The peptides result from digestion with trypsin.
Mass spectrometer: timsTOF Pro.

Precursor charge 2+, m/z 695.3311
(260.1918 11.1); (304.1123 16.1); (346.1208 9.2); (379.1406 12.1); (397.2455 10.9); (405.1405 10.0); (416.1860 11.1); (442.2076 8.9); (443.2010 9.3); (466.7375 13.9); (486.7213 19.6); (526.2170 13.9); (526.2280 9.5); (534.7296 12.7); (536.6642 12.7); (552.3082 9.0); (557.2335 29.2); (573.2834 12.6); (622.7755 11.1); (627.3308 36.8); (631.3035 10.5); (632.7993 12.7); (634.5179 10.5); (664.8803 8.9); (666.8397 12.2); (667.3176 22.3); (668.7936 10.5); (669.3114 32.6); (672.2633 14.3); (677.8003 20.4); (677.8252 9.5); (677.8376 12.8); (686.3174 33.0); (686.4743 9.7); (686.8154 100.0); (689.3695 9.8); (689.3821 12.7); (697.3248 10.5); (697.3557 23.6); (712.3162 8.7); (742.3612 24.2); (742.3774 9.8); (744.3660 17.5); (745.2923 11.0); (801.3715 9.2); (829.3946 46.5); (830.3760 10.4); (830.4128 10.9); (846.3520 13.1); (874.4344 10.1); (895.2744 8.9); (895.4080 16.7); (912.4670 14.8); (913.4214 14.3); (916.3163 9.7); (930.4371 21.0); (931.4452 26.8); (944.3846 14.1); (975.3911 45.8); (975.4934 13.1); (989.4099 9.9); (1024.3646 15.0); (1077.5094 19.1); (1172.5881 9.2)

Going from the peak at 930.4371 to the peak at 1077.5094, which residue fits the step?
The distance between the peaks is 147.0723, which fits the residue mass of phenylalanine (F), 147.0684.

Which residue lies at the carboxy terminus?
K = lysine.

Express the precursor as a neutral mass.
1388.648 Da; that is (m/z − 1.00728) times 2.

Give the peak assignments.
260.1918  y2
304.1123  TSD internal
346.1208  DTE internal
397.2455  y3
442.2076  b4-H2O
443.2010  b4-NH3
557.2335  b10-NH3++
622.7755  y11-NH3++
627.3308  y5
631.3035  y11++
686.3174  prec-H2O++
686.8154  prec-NH3++
742.3774  y6
745.2923  b7-H2O
829.3946  y7
846.3520  b8-H2O
913.4214  y8-NH3
930.4371  y8
975.3911  b9-H2O
1077.5094  y9

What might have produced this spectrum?
QPSFTSDTEHLK
Confidence in the match: 0.99
Other possibilities: none

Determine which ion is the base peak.
m/z 686.8154 = prec-NH3++; the whole peptide after loss of ammonia.

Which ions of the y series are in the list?
y2, y3, y5, y6, y7, y8, y9 and y11.